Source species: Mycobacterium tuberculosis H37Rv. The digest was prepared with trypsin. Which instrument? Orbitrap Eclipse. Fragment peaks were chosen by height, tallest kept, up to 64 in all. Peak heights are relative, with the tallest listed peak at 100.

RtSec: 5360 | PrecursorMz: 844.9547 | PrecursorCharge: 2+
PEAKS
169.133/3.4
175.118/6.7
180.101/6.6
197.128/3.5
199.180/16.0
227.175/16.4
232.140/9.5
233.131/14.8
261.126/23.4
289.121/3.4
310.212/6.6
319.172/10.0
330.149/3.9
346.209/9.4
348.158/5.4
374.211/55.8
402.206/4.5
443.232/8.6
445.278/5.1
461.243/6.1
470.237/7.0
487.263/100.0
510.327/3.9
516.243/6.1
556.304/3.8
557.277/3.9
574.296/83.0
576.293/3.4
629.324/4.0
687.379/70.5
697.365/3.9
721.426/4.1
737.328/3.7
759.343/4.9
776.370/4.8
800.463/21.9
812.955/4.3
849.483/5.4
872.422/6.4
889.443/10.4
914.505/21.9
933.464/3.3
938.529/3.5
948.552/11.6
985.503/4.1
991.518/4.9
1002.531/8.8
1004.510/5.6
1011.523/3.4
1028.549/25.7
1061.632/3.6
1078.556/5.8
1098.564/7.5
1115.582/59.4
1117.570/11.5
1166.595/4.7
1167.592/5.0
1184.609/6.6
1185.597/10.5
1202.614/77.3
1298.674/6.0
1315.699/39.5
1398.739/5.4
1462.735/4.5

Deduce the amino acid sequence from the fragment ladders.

At charge 2+, a precursor m/z of 844.9547 gives a neutral mass of 1687.895 Da.

We read the y series from the C-terminus, starting from water plus a proton (19.018):
y1 175.118: +156.100 = R
y2 232.140: +57.022 = G
y3 319.172: +87.032 = S
y5 487.263: +168.091 = possibly A + P
y6 574.296: +87.033 = S
y7 687.379: +113.083 = L/I
y8 800.463: +113.084 = L/I
y9 914.505: +114.042 = N
y10 1028.549: +114.044 = N
y11 1115.582: +87.033 = S
y12 1202.614: +87.032 = S
y13 1315.699: +113.085 = L/I
y14 1462.735: +147.036 = M(+15.99)
From the last y ion to the whole peptide (MH+): 226.17 = maybe L/I + L/I

b ladder (N-terminus first), start = proton (1.007):
b2 227.175: +226.168 = maybe L/I + L/I
b3 374.211: +147.036 = M(+15.99)
b 889.443: +515.232 = a stretch that the mass alone does not identify
b 1002.531: +113.088 = L/I

From these steps alone: <gap 226.168>M(ox)LSSNNLLS<gap 168.091>SGR. L = Leu or Ile.

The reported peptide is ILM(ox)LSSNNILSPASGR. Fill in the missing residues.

The gap of 226.168 is IL, calculated 226.168.
The gap of 168.091 is PA, calculated 168.090.
Total: 1687.893 Da calculated, 1687.895 Da from the precursor.

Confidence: very high, 99%
Fragment annotation:
- 175.118: y1
- 199.180: a2
- 227.175: b2
- 232.140: y2
- 233.131: internal LM(ox)-CO
- 261.126: internal LM(ox)
- 310.212: b3-CH4SO
- 319.172: y3
- 330.149: internal M(ox)LS-H2O
- 348.158: internal M(ox)LS
- 374.211: b3
- 461.243: internal LM(ox)LS
- 470.237: y5-NH3
- 487.263: y5
- 510.327: b5-CH4SO
- 574.296: y6
- 687.379: y7
- 800.463: y8
- 812.955: parent-CH4SO++
- 872.422: b8-NH3
- 889.443: b8
- 914.505: y9
- 938.529: b9-CH4SO
- 985.503: b9-NH3
- 1002.531: b9
- 1011.523: y10-NH3
- 1028.549: y10
- 1115.582: y11
- 1184.609: y12-H2O
- 1202.614: y12
- 1298.674: y13-NH3
- 1315.699: y13
- 1398.739: y14-CH4SO
- 1462.735: y14